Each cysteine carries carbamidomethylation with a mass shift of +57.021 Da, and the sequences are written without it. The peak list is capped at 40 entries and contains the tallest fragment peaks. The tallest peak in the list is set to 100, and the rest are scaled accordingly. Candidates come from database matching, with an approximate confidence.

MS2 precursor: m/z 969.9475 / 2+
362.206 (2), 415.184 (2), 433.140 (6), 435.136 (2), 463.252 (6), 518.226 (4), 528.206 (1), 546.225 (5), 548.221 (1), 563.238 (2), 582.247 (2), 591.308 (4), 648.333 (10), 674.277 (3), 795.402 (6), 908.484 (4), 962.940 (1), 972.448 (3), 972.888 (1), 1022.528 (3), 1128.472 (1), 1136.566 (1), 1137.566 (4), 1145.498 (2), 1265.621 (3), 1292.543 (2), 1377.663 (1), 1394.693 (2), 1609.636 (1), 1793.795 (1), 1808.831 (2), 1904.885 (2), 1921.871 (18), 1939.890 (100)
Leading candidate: MGEDIQENNLFGQTNTK (prob. 99%)
Modifications: none | Monoisotopic mass: 1937.8789 Da | Mass error: +0.8 ppm | Protein: Multicopper oxidase, type 3 (Fjoh_3078, A5FFC4) | Organism: Flavobacterium johnsoniae | Precursor neutral mass: 1937.880 Da
Labelled peaks: y3 362.206 | int(GEDI) 415.184 | b4 433.140 | y4 463.252 | a5 518.226 | b5 546.225 | y5 591.308 | y6 648.333 | b6 674.277 | y7 795.402 | y8 908.484 | y9 1022.528 | y10 1136.566 | y11 1265.621

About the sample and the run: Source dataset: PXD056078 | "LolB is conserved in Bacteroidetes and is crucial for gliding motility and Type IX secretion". Sampled organism(s): Flavobacterium johnsoniae. The digesting enzyme was trypsin. Spectra from timsTOF Pro.